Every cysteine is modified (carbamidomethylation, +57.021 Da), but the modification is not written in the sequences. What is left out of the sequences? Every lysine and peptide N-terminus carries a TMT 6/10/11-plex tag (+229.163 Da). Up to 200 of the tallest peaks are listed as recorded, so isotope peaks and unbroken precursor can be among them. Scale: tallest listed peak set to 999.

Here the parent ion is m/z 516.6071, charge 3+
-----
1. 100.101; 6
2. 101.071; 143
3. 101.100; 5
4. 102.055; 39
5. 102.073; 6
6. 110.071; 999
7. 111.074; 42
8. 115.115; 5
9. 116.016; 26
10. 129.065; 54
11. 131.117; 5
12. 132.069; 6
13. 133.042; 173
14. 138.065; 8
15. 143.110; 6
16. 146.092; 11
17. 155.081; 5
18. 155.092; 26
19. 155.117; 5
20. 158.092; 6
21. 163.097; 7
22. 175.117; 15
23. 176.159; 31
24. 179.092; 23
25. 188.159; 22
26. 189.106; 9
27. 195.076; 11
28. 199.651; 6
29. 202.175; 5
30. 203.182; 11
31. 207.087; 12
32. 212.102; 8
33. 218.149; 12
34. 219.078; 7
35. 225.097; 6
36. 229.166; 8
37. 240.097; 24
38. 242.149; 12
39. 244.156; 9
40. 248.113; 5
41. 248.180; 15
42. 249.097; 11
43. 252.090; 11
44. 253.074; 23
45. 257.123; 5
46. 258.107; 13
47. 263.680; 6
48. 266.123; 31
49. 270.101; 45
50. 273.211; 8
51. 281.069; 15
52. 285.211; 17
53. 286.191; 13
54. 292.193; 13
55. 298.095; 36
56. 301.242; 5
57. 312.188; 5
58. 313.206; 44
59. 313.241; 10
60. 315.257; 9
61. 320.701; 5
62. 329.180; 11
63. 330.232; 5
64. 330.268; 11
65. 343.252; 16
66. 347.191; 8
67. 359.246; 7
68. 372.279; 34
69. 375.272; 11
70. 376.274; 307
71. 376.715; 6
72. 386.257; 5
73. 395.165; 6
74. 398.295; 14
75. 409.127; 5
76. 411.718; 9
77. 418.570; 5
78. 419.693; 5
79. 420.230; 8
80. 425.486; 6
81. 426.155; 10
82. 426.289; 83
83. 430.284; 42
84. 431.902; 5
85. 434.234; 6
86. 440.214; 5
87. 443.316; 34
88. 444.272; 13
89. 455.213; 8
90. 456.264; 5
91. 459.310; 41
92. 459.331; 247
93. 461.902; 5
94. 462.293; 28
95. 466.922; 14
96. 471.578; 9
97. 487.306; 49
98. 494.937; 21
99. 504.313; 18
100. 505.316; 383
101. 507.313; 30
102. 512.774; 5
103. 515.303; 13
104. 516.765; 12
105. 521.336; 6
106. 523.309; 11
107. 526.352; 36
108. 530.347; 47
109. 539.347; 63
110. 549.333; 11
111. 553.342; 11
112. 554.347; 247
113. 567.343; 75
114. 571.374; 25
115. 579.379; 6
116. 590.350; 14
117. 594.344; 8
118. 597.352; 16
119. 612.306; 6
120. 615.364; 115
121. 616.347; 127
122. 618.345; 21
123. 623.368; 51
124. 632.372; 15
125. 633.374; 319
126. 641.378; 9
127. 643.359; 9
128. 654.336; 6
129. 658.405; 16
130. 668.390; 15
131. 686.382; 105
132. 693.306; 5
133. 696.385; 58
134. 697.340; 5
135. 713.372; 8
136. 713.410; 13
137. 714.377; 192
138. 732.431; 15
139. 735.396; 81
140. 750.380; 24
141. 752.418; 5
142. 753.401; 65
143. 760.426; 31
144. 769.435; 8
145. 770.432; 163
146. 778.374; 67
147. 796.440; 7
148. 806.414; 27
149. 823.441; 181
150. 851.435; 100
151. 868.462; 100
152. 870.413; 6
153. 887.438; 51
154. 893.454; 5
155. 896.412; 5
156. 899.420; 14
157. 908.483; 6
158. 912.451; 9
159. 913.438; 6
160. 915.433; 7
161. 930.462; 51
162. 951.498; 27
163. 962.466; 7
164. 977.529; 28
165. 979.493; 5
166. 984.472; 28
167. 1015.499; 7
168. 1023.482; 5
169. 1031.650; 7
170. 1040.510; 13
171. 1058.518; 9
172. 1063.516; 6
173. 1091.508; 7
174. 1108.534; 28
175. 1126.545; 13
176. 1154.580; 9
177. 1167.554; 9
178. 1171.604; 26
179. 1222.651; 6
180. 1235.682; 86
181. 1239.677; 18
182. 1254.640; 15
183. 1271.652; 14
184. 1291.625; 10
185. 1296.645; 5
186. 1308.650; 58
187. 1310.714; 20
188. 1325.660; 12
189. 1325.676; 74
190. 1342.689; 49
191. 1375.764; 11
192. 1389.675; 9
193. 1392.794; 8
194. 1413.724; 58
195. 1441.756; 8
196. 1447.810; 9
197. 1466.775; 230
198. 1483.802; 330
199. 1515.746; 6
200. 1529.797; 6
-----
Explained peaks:
y1: 376.274
y2: 505.316
y3: 633.374
y4: 770.432
y5: 930.462
y6: 1058.518
y7: 1171.604
b3: 618.345
b4: 778.374
b5: 915.433
y1-NH3: 359.246
y2-H2O: 487.306
y2-H2O^2+: 244.156
y3-H2O: 615.364
y3-NH3: 616.347
y4-H2O: 752.418
y4-NH3: 753.401
y4-H2O^2+: 376.715
y5-H2O: 912.451
y5-NH3: 913.438
y6-H2O: 1040.510
y7-NH3: 1154.580
b2-CH4SO: 426.289
b3-CH4SO: 554.347
b4-CH4SO: 714.377
b5-CH4SO: 851.435
b6-CH4SO: 979.493
b7-CH4SO: 1108.534
a2: 462.293
a3: 590.350
a4: 750.380
a5: 887.438
internal HQE: 395.165
internal QCH: 426.155
imm Q: 101.071
imm E: 102.055
imm H: 110.071
imm C(cam): 133.042
imm Q 13C: 102.073
imm H 13C: 111.074
Best hit: M[Oxidation]LQCHQEK
Assignment confidence: 99%
PTMs: oxidation on M1
Calculated monoisotopic mass: 1546.8002 Da
Mass error: -0.4 ppm
Bond coverage: 7 of 7
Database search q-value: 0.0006

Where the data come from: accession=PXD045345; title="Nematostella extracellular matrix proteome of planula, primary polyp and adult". In terms of species, the sample is from Nematostella vectensis. The peptides come from proteins digested with trypsin. The mass spectrometer used for acquisition was Q Exactive.